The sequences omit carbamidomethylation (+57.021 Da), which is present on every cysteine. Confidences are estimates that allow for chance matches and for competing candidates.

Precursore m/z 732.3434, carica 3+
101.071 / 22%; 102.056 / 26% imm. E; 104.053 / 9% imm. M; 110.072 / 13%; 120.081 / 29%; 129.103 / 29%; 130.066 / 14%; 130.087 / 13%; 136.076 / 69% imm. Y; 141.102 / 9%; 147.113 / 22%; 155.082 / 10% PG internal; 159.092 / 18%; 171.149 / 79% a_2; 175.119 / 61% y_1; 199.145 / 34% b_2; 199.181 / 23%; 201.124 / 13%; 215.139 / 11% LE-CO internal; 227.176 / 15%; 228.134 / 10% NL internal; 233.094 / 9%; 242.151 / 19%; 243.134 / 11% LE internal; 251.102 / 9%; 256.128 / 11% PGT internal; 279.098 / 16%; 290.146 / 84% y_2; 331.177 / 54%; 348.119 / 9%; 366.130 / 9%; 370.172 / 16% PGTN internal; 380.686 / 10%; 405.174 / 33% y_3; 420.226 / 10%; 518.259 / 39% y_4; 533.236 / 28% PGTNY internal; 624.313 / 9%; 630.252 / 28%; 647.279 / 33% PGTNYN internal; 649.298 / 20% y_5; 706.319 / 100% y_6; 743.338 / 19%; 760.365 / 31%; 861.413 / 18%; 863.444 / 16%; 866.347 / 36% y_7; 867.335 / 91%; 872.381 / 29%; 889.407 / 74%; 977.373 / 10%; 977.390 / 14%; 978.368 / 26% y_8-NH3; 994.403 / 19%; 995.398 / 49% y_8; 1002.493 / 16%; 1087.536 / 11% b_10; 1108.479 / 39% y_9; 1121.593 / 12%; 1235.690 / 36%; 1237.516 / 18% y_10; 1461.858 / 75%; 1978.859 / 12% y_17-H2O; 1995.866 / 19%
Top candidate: VVPGTNYNLEIQ(+0.98)CGMIDDR
How sure: 99%
Modified residues: deamidation on Q12 | Intensity explained: 50% | Cleavages seen: 11 of 18 | Source protein: Sodium stibogluconate resistance protein (Tb07.27E10.660, Q57ZF5) | Protein positions: 374-392

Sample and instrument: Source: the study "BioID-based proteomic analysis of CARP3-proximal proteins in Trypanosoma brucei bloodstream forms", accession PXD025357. Species: Trypanosoma brucei. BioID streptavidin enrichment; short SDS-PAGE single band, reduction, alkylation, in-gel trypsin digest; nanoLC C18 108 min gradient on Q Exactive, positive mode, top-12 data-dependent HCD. Recorded for this sample: material: cells; time: bloodstream form. For digestion, trypsin was used. Recorded on Q Exactive. Multiply charged fragments may be listed at their singly charged m/z, since the data were charge-deconvoluted.